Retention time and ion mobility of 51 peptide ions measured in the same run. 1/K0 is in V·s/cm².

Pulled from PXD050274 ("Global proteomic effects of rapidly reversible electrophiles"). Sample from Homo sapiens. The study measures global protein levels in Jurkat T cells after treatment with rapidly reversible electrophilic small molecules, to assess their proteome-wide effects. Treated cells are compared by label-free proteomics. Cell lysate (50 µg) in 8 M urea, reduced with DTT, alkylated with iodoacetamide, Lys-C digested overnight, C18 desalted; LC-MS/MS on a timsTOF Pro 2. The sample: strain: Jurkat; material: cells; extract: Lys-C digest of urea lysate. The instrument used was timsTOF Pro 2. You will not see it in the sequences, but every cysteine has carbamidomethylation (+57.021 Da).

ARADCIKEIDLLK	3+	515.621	29.1	0.799
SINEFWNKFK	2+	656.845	34.6	0.962
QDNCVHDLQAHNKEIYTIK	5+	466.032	23.9	0.788
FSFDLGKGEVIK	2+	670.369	34.6	0.986
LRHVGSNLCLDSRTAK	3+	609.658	19.1	0.850
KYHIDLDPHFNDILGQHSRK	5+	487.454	30.7	0.795
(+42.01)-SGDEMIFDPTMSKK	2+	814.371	35.4	1.057
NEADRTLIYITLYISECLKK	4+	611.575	51.2	0.790
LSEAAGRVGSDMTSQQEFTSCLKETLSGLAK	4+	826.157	41.0	1.025
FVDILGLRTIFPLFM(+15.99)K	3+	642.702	53.0	0.814
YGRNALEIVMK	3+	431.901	30.1	0.741
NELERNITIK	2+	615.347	23.6	0.874
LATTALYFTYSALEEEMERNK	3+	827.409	46.4	1.039
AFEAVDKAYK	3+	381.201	21.8	0.712
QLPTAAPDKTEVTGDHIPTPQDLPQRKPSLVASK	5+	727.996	28.9	0.971
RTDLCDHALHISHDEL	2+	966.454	26.4	1.134
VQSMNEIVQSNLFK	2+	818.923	38.1	1.031
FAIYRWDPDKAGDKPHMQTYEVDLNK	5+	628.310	32.1	0.910
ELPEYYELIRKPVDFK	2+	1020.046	36.7	1.194
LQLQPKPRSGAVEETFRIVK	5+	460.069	28.2	0.786
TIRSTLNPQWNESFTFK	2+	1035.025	35.6	1.167
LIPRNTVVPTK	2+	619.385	22.9	0.908
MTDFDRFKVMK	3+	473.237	28.2	0.731
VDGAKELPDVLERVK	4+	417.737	30.8	0.741
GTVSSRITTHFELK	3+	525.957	26.3	0.802
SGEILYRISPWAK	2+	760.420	35.3	1.027
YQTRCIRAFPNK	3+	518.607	20.1	0.815
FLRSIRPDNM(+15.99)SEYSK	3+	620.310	21.8	0.832
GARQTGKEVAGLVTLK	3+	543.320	25.2	0.844
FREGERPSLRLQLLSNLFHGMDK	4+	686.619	39.3	0.942
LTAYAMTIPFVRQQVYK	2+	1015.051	39.4	1.217
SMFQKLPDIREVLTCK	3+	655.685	38.8	0.887
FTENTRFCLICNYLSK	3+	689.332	37.5	0.832
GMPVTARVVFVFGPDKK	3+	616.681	35.3	0.886
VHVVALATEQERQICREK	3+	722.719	24.1	0.944
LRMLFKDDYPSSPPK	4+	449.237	28.6	0.796
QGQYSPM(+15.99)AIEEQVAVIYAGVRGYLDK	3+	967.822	52.5	1.145
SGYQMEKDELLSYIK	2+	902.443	36.2	1.110
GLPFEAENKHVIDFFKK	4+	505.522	35.0	0.754
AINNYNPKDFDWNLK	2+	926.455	34.4	1.099
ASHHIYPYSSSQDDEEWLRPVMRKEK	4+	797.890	27.7	0.939
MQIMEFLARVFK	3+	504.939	51.4	0.786
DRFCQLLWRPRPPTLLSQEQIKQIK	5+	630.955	35.4	0.922
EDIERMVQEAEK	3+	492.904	30.3	0.743
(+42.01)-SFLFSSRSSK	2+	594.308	36.7	0.908
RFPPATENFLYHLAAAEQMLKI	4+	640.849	50.9	0.871
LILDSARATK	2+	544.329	22.1	0.875
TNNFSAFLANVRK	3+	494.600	34.5	0.783
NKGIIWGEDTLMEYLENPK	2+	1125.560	45.5	1.197
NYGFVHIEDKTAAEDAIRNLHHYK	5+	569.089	30.6	0.820
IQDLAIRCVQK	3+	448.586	24.3	0.771